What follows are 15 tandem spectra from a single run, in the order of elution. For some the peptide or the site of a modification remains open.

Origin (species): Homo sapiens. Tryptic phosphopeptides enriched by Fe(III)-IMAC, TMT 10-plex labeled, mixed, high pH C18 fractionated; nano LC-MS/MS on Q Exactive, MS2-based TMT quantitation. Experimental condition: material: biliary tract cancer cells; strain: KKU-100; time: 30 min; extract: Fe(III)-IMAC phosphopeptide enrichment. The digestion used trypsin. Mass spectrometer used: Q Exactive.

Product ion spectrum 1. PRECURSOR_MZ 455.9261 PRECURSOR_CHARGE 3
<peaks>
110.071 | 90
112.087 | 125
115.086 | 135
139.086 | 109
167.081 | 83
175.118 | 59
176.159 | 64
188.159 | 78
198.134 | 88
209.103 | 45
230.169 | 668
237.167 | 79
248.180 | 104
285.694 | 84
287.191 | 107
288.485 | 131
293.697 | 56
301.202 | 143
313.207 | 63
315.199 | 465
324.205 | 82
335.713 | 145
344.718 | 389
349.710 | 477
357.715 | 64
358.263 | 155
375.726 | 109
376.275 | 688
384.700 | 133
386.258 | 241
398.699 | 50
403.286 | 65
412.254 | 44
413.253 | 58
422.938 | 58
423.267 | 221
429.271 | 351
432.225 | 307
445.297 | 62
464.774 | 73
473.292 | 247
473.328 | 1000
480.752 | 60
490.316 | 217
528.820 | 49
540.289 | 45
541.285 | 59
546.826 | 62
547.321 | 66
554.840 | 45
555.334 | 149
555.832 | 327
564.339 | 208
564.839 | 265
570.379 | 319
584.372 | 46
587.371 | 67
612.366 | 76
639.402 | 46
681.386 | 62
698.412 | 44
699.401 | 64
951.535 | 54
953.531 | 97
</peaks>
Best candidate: (tmt)-GVSRS(ph)PPK(tmt) [99%]
Explained peaks: 473.328: y2, 376.275: y1, 230.169: tag ion, 349.710: b5-H3PO4 2+, 315.199: b4 2+, 570.379: y3, 473.292: b3, 386.258: b2, 423.267: parent-H3PO4 3+, 358.263: a2, 112.087: immonium R-NH3, 287.191: b1, 285.694: y3 2+, 237.167: y2 2+, 612.366: b4-NH3, 445.297: a3, 398.699: b5 2+, 639.402: y4-H3PO4, 540.289: y7 2+, 698.412: b5-H3PO4

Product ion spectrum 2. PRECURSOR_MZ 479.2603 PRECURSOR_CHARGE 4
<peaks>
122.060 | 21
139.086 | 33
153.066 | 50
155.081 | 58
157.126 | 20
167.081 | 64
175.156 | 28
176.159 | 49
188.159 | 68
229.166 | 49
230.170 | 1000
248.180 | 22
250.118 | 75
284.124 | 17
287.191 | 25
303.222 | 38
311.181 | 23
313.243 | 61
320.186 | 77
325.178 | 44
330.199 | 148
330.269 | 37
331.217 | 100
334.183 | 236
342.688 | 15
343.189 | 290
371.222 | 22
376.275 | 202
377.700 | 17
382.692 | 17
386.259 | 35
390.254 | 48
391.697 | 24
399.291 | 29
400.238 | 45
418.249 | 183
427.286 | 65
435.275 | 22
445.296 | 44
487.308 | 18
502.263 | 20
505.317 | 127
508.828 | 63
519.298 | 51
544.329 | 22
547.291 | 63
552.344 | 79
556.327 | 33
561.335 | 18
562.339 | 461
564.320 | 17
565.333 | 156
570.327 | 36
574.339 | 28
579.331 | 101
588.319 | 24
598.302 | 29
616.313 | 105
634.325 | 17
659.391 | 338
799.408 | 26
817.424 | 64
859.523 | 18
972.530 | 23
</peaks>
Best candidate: (tmt)-TSES(ph)PSK(tmt)PGEK(tmt) [85%] or (tmt)-TSESPS(ph)K(tmt)PGEK(tmt) [15%]
Explained peaks under the best match: 230.170: tag ion, 562.339: y3, 659.391: y4, 376.275: y1, 418.249: b2, 330.199: y4 2+, 505.317: y2, 616.313: b4-H3PO4, 579.331: b7-H3PO4 2+, 331.217: b1, 552.344: y6 2+, 427.286: int(SK(tmt)-H2O), 508.828: y5 2+, 547.291: b3, 155.081: int(PG), 519.298: a3, 390.254: a2, 400.238: b2-H2O, 445.296: int(SK(tmt)), 303.222: a1, 544.329: y3-H2O, 487.308: y2-H2O, 284.124: int(PGE), 342.688: y8 4+

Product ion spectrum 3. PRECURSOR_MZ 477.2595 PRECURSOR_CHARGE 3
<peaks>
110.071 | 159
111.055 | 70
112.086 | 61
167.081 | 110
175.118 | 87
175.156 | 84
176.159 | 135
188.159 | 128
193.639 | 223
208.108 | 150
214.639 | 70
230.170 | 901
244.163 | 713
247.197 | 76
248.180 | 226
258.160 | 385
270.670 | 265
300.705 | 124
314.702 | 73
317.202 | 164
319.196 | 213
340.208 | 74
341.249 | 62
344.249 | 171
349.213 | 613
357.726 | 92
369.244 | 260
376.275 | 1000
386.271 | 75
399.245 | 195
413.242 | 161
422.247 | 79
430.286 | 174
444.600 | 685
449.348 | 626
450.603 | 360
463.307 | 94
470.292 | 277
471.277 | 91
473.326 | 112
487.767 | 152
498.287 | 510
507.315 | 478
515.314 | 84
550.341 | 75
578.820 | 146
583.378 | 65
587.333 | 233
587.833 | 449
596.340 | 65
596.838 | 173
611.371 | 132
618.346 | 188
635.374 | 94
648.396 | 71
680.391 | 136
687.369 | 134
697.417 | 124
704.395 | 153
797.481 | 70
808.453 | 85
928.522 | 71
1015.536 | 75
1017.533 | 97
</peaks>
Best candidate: (tmt)-RELS(ph)QMK(tmt) [99%]
Explained peaks: 376.275: y1, 230.170: tag ion, 444.600: parent-H3PO4 3+, 349.213: b4-H3PO4 2+, 498.287: b2-NH3, 507.315: y2, 258.160: b2 2+, 193.639: b1 2+, 618.346: y3-NH3, 413.242: b5-H3PO4 2+, 704.395: y4-H3PO4, 611.371: b3-NH3, 697.417: b4-H3PO4, 635.374: y3, 515.314: b2, 386.271: b1, 314.702: b3 2+, 112.086: immonium R-NH3

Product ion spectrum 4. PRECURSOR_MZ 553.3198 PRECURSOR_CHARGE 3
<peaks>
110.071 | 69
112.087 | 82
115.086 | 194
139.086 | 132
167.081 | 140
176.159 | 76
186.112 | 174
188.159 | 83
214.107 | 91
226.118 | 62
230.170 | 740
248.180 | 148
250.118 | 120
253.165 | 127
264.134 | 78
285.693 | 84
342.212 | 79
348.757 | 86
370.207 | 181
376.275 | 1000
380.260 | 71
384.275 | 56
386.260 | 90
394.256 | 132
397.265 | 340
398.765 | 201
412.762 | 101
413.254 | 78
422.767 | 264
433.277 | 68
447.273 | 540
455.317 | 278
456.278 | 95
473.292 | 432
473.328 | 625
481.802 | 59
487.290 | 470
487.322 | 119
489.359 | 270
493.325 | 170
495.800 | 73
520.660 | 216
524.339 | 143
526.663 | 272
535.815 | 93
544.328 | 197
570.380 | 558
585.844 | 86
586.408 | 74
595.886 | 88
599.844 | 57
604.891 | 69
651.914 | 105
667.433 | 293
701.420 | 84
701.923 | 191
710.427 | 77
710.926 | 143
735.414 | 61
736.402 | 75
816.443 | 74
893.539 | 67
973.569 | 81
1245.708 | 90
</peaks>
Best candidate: (tmt)-VVALDPS(ph)PPPK(tmt) [85%]
Explained peaks: 376.275: y1, 230.170: tag ion, 473.328: y2, 570.380: y3, 667.433: y4, 455.317: y2-H2O, 520.660: parent-H3PO4 3+, 285.693: y3 2+

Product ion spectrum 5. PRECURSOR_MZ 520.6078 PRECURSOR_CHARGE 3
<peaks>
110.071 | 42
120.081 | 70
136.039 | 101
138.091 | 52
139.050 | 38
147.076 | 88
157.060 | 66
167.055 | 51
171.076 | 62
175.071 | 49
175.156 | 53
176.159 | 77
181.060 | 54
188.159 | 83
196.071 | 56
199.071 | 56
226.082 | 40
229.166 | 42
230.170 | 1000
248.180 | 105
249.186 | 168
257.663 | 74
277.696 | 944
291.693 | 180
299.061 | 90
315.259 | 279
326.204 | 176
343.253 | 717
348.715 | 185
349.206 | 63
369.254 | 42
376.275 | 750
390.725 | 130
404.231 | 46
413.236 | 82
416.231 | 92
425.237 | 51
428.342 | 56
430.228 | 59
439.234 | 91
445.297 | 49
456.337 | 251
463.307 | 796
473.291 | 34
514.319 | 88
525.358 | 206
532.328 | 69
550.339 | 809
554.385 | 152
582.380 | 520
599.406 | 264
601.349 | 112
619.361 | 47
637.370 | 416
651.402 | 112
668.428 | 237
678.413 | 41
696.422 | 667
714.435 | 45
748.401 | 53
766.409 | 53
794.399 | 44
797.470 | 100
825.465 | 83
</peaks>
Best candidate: (tmt)-LLS(ph)GNESSSK(tmt) [99%]
Explained peaks: 230.170: tag ion, 550.339: y3, 463.307: y2, 376.275: y1, 343.253: b1, 696.422: b5-H3PO4, 582.380: b4-H3PO4, 637.370: y4, 315.259: a1, 456.337: b2, 525.358: b3-H3PO4, 147.076: int(SS-CO), 825.465: b6-H3PO4, 532.328: y3-H2O, 157.060: int(SS-H2O), 428.342: a2, 766.409: y5, 748.401: y5-H2O, 445.297: y2-H2O, 175.071: int(SS), 619.361: y4-H2O, 794.399: b5

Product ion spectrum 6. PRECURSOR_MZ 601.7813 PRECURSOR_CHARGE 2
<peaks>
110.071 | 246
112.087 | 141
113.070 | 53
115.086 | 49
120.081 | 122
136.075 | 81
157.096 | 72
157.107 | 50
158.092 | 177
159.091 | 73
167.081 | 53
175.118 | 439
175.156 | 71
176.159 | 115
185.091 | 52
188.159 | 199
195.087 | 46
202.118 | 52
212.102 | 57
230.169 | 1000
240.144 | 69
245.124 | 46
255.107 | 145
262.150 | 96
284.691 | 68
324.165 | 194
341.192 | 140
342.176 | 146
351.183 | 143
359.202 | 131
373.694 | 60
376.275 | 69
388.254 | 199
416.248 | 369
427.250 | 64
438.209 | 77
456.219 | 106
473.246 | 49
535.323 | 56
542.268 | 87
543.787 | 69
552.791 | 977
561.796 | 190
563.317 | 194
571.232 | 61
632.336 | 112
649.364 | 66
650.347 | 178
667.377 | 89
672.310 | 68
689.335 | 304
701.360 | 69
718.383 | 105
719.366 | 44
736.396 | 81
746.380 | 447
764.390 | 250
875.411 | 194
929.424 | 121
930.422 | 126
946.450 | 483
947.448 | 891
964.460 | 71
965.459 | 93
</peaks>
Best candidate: (tmt)-WFS(ph)NPSR [99%]
Explained peaks: 230.169: tag ion, 552.791: parent-H3PO4 2+, 746.380: b4-H3PO4, 175.118: y1, 416.248: b1, 689.335: y6-H3PO4, 388.254: a1, 563.317: b2, 158.092: y1-NH3, 342.176: y3-NH3, 112.087: immonium R-NH3, 341.192: y3-H2O, 359.202: y3, 120.081: immonium F, 632.336: b3-H3PO4, 456.219: y4-NH3, 262.150: y2, 542.268: y5-H3PO4, 159.091: immonium W, 535.323: a2, 157.107: y1-H2O, 473.246: y4, 245.124: y2-NH3

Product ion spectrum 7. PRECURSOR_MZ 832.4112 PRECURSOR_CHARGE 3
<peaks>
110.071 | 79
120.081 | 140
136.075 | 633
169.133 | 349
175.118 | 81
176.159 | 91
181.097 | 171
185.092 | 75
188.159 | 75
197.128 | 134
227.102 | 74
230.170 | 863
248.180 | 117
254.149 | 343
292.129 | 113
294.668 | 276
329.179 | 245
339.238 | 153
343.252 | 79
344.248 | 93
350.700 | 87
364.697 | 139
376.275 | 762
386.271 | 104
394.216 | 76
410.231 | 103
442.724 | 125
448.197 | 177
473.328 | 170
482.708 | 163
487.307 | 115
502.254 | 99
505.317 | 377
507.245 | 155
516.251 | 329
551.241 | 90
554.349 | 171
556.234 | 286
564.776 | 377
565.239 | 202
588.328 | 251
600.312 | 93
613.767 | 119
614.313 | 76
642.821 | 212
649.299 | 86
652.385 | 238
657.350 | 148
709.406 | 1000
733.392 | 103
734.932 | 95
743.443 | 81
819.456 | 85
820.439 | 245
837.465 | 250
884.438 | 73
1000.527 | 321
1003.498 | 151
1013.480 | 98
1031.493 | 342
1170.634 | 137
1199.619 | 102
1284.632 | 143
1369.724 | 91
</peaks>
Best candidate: (tmt)-RSDS(ph)ASSEPVGIYQGFEK(tmt) [98%]
Explained peaks: 709.406: y4, 230.170: tag ion, 376.275: y1, 136.075: immonium Y, 505.317: y2, 564.776: b9-H3PO4 2+, 169.133: int(PV-CO), 254.149: int(PVG), 1031.493: b8-H3PO4, 516.251: b8-H3PO4 2+, 1000.527: y6, 556.234: b8-H2O 2+, 294.668: b3 2+, 588.328: b3, 837.465: y5, 820.439: y5-NH3, 329.179: b4-H3PO4 2+, 652.385: y3, 642.821: b11-H3PO4 2+, 565.239: b8 2+, 448.197: b6-H2O 2+, 657.350: b4-H3PO4, 1284.632: b11-H3PO4, 120.081: immonium F, 364.697: b5-H3PO4 2+, 1170.634: y8, 197.128: int(PV), 613.767: b9 2+, 487.307: y2-H2O, 292.129: int(YQ), 386.271: b1, 410.231: y5-H2O 2+, 819.456: y5-H2O, 614.313: b10-H3PO4 2+, 227.102: int(EP)

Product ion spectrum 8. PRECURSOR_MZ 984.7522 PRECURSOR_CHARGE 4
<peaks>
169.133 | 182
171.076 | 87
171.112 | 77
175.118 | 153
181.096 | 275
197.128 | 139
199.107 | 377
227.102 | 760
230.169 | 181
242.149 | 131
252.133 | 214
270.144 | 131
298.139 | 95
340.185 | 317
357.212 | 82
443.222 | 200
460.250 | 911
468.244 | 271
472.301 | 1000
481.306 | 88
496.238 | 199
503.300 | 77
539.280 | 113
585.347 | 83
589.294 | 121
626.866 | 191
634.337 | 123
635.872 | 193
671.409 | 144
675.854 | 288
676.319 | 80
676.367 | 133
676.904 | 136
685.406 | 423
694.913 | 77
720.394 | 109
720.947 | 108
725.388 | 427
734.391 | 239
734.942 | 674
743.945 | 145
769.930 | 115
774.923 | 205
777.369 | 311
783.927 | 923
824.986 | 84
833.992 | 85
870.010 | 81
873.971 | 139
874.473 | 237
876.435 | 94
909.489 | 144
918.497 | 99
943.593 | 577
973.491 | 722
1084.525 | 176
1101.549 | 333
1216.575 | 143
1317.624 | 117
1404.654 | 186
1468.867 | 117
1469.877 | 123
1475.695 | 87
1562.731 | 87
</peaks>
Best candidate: (tmt)-SSVK(tmt)T(ph)PETVVPTAPELQASASTDQPVTSEPTSR [95%]
Explained peaks: 472.301: b5-H3PO4 2+, 783.927: b10 2+, 460.250: y4, 227.102: int(PE), 973.491: y9, 734.942: b10-H3PO4 2+, 943.593: b5-H3PO4, 725.388: b9-H2O 2+, 685.406: b9-H3PO4 2+, 199.107: int(PT), 1101.549: y10, 340.185: int(PEL), 777.369: y7, 675.854: b8-H2O 2+, 181.096: int(PT-H2O), 468.244: int(PELQ), 734.391: b9 2+, 874.473: b12-NH3 2+, 252.133: int(PTA-H2O), 774.923: b10-H2O 2+, 443.222: y4-NH3, 496.238: int(PTAPE), 635.872: b8-H3PO4 2+, 1404.654: y13, 169.133: int(VP-CO), 230.169: tag ion, 1084.525: y10-NH3, 175.118: y1, 909.489: b13-H2O 2+, 1216.575: y11, 873.971: b12-H2O 2+, 197.128: int(VP), 270.144: int(PTA), 242.149: int(LQ), 1469.877: b10-H3PO4 isotope, 634.337: b7 2+, 589.294: y5, 1317.624: y12, 1468.867: b10-H3PO4, 539.280: int(K(tmt)T(ph)), 918.497: b13 2+, 298.139: int(APE), 876.435: y8, 1562.731: y15, 1475.695: y14, 833.992: b12-H3PO4 2+, 585.347: b7-H3PO4 2+, 676.319: y6, 503.300: b3, 171.112: int(PT-CO)

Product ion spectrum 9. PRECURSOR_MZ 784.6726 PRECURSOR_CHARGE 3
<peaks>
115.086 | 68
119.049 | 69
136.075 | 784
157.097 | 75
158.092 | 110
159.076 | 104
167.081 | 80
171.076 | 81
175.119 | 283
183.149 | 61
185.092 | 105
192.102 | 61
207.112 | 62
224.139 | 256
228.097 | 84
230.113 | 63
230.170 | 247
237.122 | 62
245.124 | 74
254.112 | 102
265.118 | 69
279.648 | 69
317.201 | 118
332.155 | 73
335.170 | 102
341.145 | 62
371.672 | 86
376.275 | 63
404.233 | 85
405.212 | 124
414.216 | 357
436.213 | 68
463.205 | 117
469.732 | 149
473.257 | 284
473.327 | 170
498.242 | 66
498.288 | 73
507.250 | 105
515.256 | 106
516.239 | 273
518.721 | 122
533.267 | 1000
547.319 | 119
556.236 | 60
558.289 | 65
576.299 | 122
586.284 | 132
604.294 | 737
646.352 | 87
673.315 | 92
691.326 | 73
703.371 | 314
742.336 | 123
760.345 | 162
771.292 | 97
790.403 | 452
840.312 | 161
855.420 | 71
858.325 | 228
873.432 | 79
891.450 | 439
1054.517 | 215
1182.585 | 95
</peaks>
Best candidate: (tmt)-SSS(ph)MSS(ph)LTGAYTSGIPSSSR [70%] or (tmt)-SSS(ph)MSSLT(ph)GAYTSGIPSSSR [15%] or (tmt)-SSS(ph)MS(ph)SLTGAYTSGIPSSSR [5%]
Explained peaks under the best match: 533.267: y5, 136.075: immonium Y, 604.294: b4-H3PO4, 790.403: y8, 891.450: y9, 703.371: y7, 473.257: b3-H3PO4, 175.119: y1, 516.239: y5-NH3, 230.170: tag ion, 858.325: b6-H3PO4, 1054.517: y10, 317.201: b1, 158.092: y1-NH3, 515.256: y5-H2O, 185.092: int(PS), 159.076: int(TG), 771.292: b5-H2O, 646.352: y6, 404.233: b2, 167.081: int(PS-H2O), 873.432: y9-H2O, 157.097: int(PS-CO), 245.124: y2-NH3, 332.155: y3-NH3, 691.326: b5-H3PO4, 265.118: int(YT), 436.213: y4, 230.113: int(TGA), 237.122: int(YT-CO)

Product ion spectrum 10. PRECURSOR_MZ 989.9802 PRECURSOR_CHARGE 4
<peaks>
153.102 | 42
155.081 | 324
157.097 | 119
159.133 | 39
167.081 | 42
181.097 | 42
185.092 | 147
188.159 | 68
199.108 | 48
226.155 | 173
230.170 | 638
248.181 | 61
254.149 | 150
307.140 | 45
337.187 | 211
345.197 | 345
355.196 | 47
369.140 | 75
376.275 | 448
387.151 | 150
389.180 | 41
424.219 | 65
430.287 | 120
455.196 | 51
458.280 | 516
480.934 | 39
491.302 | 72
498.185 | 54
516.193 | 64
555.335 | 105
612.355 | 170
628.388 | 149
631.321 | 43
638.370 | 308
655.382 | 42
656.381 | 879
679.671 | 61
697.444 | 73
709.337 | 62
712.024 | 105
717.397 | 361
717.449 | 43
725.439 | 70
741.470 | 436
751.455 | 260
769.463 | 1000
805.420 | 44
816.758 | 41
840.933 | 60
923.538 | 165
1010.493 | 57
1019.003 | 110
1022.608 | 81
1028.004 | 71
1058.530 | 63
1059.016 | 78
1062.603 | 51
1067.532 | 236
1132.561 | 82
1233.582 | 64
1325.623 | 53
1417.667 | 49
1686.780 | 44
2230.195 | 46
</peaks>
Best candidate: (tmt)-DLPTIPGVTSPSSDEPPMEASQSHLRNS(ph)PEDK(tmt) [65%] or (tmt)-DLPTIPGVTSPSSDEPPMEASQS(ph)HLRNSPEDK(tmt) [10%] or (tmt)-DLPTIPGVTSPSSDEPPMEAS(ph)QSHLRNSPEDK(tmt) [5%]
Explained peaks under the best match: 769.463: b5, 656.381: b4, 230.170: tag ion, 458.280: b2, 376.275: y1, 741.470: a5, 717.397: y4, 345.197: b1, 155.081: int(PG), 638.370: b4-H2O, 751.455: b5-H2O, 1067.532: y17-H3PO4 2+, 923.538: b7, 254.149: int(PGV), 387.151: int(PSSD), 628.388: a4, 185.092: int(SP), 430.287: a2, 157.097: int(GV), 1019.003: y16-H3PO4 2+, 555.335: b3, 1022.608: b8, 491.302: y2, 516.193: int(PSSDE), 455.196: int(EPPM), 199.108: int(PT), 355.196: int(PGVT), 167.081: int(SP-H2O), 181.097: int(PT-H2O)

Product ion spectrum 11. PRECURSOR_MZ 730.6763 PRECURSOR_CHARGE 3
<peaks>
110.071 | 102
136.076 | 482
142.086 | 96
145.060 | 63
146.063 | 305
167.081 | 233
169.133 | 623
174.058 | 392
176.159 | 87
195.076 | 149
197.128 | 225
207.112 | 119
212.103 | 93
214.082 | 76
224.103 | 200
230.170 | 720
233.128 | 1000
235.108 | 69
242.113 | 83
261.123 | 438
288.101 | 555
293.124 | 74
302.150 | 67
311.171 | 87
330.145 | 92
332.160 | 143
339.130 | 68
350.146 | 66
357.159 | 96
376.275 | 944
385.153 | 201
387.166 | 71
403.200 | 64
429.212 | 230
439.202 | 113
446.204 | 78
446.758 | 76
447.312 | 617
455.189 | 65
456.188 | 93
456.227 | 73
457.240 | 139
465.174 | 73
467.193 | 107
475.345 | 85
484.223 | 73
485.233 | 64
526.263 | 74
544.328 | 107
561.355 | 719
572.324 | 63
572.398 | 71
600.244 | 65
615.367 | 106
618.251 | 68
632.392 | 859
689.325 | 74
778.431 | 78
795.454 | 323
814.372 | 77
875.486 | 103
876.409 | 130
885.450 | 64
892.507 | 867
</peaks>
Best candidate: (ac)-MNPVYS(ph)PGSSGVPYANAK(tmt) [70%] or (ac)-MNPVYSPGS(ph)SGVPYANAK(tmt) [10%] or (ac)-MNPVYSPGSS(ph)GVPYANAK(tmt) [10%]
Explained peaks under the best match: 233.128: int(PY-CO), 376.275: y1, 892.507: y6, 632.392: y4, 230.170: tag ion, 561.355: y3, 169.133: int(PV-CO), 447.312: y2, 288.101: b2, 136.076: immonium Y, 261.123: int(PY), 174.058: b1, 795.454: y5, 146.063: a1, 197.128: int(PV), 385.153: b3, 224.103: int(PGS-H2O), 332.160: int(PYA), 207.112: int(YA-CO), 467.193: b4-NH3, 544.328: y3-NH3, 615.367: y4-NH3, 875.486: y6-NH3, 357.159: a3, 212.103: int(NP), 311.171: int(NPV), 242.113: int(PGS), 446.204: int(PYAN), 778.431: y5-NH3, 446.758: y6 2+, 484.223: b4, 456.227: a4, 235.108: int(YA), 485.233: int(PGSSGV), 145.060: int(GS)

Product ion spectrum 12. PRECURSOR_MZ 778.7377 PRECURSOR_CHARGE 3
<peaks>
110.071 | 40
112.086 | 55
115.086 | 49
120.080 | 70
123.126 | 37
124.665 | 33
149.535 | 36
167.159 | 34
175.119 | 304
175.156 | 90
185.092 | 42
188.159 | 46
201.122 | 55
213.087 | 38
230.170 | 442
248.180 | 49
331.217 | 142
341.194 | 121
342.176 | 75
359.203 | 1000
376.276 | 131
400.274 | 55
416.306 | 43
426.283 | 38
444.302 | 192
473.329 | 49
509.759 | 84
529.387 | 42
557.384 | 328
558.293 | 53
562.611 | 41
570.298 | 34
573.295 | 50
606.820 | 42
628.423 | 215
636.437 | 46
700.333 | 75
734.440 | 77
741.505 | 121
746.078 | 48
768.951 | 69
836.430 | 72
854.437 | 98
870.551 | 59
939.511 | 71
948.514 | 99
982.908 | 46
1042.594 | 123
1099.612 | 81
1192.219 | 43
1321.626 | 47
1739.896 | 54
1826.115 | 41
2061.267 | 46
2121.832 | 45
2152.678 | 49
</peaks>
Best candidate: (tmt)-TLLALEGDGLVRS(ph)PEDPSR [99%]
Explained peaks: 359.203: y3, 230.170: tag ion, 557.384: b3, 175.119: y1, 628.423: b4, 444.302: b2, 331.217: b1, 1042.594: b8, 341.194: y3-H2O, 741.505: b5, 1099.612: b9, 734.440: b12 2+, 342.176: y3-NH3, 939.511: b16-H3PO4 2+, 768.951: b13-H3PO4 2+, 870.551: b6, 112.086: immonium R-NH3, 746.078: parent-H3PO4 3+, 416.306: a2, 529.387: a3, 185.092: int(PS), 426.283: int(GLVR), 213.087: int(DP)

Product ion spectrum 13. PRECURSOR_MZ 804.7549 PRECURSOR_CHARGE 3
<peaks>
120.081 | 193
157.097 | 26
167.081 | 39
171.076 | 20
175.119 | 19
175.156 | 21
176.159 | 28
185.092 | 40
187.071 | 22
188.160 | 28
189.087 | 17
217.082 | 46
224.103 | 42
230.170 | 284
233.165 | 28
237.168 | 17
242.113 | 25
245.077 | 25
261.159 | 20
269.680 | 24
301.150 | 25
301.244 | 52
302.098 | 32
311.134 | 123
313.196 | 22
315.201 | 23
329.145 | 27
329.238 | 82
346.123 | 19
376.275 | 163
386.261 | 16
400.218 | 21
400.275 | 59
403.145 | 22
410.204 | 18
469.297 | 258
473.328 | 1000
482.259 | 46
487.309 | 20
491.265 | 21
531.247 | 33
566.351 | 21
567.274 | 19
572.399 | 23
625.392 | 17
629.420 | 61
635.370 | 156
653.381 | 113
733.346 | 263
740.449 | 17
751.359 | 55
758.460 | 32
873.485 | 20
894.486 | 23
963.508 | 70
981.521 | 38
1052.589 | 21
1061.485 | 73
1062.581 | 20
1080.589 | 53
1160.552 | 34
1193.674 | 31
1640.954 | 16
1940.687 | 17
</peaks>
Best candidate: (tmt)-VAS(ph)PSPSGSVLFTDEGVPK(tmt) [98%]
Explained peaks: 473.328: y2, 230.170: tag ion, 733.346: b5-H2O, 469.297: b3-H3PO4, 120.081: immonium F, 376.275: y1, 653.381: b5-H3PO4, 329.238: b1, 1061.485: b9-H2O, 629.420: y4, 400.275: b2, 751.359: b5, 1080.589: b10-H3PO4, 301.244: a1, 217.082: int(TD), 224.103: int(PSG-H2O), 185.092: int(PS), 167.081: int(PS-H2O), 981.521: b9-H3PO4, 1160.552: b10-H2O, 302.098: int(DEG), 758.460: y5, 1193.674: b11-H3PO4, 233.165: int(LF-CO), 329.145: int(SPSG), 157.097: int(GV), 245.077: int(DE), 242.113: int(PSG), 572.399: y3, 894.486: b8-H3PO4, 403.145: int(TDEG), 187.071: int(EG), 566.351: b4-H3PO4, 261.159: int(LF), 873.485: y6, 346.123: int(TDE), 567.274: b3, 237.168: y2 2+, 740.449: y5-H2O, 189.087: int(TD-CO)

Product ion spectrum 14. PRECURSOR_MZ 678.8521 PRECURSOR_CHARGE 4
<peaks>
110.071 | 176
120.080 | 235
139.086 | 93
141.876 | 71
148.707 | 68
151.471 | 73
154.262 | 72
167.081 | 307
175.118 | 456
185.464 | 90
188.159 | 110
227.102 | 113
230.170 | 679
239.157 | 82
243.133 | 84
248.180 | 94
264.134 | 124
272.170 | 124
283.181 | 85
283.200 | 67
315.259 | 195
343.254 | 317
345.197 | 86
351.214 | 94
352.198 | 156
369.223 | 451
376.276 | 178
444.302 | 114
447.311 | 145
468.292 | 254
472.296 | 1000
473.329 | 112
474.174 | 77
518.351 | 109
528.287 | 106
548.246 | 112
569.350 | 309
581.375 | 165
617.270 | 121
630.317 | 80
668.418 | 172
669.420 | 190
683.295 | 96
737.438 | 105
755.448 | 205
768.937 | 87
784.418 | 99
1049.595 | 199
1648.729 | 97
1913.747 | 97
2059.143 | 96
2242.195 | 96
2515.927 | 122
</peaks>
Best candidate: (tmt)-LEPVSPPS(ph)PPHTDPELELVPPR [75%] or (tmt)-LEPVSPPSPPHT(ph)DPELELVPPR [20%]
Explained peaks under the best match: 472.296: b2, 230.170: tag ion, 175.118: y1, 369.223: y3, 343.254: b1, 569.350: b3, 468.292: y4, 755.448: b5, 1049.595: y9, 315.259: a1, 110.071: immonium H, 668.418: b4, 581.375: y5, 352.198: y3-NH3, 272.170: y2, 444.302: a2, 227.102: int(EP), 548.246: int(PPHTD), 737.438: b5-H2O, 351.214: y3-H2O, 243.133: int(EL)

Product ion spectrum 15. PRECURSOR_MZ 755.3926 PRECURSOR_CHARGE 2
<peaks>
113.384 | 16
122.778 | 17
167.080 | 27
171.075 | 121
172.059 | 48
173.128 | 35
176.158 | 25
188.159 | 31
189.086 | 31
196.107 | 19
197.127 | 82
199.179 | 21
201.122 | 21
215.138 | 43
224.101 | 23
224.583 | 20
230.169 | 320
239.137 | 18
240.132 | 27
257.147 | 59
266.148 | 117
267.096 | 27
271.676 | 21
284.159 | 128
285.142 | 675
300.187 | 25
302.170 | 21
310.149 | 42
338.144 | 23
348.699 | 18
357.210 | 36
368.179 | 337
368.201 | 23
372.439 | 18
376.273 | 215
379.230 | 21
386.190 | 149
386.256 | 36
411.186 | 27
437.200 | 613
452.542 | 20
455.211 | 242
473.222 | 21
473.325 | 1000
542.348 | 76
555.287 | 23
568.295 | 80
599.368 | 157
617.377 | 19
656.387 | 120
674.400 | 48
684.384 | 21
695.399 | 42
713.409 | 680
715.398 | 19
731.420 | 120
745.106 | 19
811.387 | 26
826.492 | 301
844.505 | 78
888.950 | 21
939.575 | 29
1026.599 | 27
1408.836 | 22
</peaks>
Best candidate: (tmt)-YLS(ph)YGSGPK(tmt) [70%] or (tmt)-YLSY(ph)GSGPK(tmt) [15%] or (tmt)-YLSYGS(ph)GPK(tmt) [5%]
Explained peaks under the best match: 473.325: y2, 230.169: tag ion, 376.273: y1, 599.368: y4-H2O, 656.387: y5-H2O, 674.400: y5, 300.187: y4-H2O 2+, 617.377: y4